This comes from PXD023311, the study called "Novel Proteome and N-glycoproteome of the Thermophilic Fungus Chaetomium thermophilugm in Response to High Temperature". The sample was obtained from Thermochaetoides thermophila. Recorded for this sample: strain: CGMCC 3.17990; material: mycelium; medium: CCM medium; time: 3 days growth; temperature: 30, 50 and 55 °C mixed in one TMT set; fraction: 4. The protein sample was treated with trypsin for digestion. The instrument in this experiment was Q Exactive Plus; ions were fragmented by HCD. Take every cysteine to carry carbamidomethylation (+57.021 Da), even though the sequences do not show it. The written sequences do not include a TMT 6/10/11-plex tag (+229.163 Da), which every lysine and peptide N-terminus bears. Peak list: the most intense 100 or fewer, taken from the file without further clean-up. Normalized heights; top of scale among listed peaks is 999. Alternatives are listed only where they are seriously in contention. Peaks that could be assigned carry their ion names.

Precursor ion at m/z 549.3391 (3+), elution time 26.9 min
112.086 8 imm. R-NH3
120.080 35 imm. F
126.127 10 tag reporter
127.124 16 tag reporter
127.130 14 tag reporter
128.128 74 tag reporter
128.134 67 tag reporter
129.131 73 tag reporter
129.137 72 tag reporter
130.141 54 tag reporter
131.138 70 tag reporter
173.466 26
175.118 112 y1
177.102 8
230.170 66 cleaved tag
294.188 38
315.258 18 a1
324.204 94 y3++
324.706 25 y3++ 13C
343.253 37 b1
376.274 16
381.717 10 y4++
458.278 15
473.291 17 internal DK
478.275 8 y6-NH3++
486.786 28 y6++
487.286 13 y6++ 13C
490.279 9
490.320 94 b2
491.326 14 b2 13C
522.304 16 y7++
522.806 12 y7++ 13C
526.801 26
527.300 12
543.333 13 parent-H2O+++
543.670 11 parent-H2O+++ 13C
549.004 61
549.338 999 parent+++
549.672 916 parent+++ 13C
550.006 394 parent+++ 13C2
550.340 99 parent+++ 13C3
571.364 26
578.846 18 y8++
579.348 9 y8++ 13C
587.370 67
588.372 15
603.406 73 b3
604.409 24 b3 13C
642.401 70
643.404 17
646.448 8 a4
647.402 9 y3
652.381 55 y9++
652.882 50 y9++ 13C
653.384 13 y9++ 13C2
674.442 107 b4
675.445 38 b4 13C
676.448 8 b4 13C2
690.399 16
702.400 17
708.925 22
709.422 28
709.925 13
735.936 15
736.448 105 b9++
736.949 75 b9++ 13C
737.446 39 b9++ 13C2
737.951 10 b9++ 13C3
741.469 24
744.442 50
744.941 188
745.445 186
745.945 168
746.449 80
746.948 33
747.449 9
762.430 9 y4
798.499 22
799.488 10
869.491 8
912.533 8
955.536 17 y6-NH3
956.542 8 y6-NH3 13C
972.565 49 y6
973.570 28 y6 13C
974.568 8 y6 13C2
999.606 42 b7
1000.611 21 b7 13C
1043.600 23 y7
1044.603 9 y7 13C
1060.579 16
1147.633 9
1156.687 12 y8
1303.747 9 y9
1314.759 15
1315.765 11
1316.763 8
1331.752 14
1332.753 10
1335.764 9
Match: LFLAPLDKDR
Probability: 99%
Runners-up: none in contention
PTMs: only the fixed ones
Monoisotopic mass: 1644.9969 Da
Explained intensity: 76%
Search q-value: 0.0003
Protein match: Methyltransferase-like protein (CTHT_0004390, G0RZV9)
Protein positions: 106-115
Organism: Chaetomium thermophilum
Residues the ladder does not order: P5-L6, K8-D9
Likely co-fragmented peptide: DIIAVGFDPNK/3 at m/z 549.65, with 376.274 is y1, 458.278 is b2, 571.364 is b3, 587.370 is y3, 642.401 is b4, 702.400 is y4, 741.469 is b5, 1060.579 is b8